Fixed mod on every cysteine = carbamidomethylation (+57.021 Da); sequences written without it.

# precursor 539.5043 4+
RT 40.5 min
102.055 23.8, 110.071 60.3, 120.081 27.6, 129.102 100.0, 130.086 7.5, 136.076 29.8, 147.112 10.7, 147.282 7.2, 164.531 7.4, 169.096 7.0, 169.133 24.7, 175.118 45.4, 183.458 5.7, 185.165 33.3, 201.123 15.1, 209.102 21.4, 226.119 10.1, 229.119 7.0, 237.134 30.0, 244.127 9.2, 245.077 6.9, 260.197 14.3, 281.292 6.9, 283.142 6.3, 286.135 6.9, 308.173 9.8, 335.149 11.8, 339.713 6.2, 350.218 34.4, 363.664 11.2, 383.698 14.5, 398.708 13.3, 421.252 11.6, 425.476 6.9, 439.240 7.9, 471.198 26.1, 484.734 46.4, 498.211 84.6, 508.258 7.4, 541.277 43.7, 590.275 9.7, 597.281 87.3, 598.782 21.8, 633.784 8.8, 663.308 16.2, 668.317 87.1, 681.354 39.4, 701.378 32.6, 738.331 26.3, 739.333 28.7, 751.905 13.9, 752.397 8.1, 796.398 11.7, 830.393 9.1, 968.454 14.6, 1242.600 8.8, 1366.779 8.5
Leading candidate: IVHAFDM(+15.99)EDLGDKAVYCR - near certain
Monoisotopic mass: 2153.9874 Da | Explained intensity: 66% | Bonds covered: 12 of 17 | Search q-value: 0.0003 | Measured neutral mass: 2153.988 Da
Peak assignments: 597.281: y4, 668.317: y5, 498.211: y3, 110.071: imm H, 484.734: y8++, 175.118: y1, 541.277: y9++, 350.218: b3, 185.165: a2, 237.134: int. VH, 136.076: imm Y, 120.081: imm F, 471.198: int. HAFD, 102.055: imm E, 598.782: y10++, 209.102: int. HA, 663.308: y11++, 201.123: int. DL-CO, 968.454: y8, 398.708: y6++, 335.149: y2, 796.398: y6, 421.252: b4, 308.173: int. VHA, 590.275: y10-NH3++, 244.127: int. DK, 830.393: b7, 229.119: int. DL, 245.077: int. ED

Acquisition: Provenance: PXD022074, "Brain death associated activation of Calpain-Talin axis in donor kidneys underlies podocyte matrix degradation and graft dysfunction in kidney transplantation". Derived from Homo sapiens. Recorded for this sample: run type: fraction series; material: kidney cortex biopsy, pooled; fraction: gel slice 23. Cleaved with trypsin. MS used: Q Exactive HF.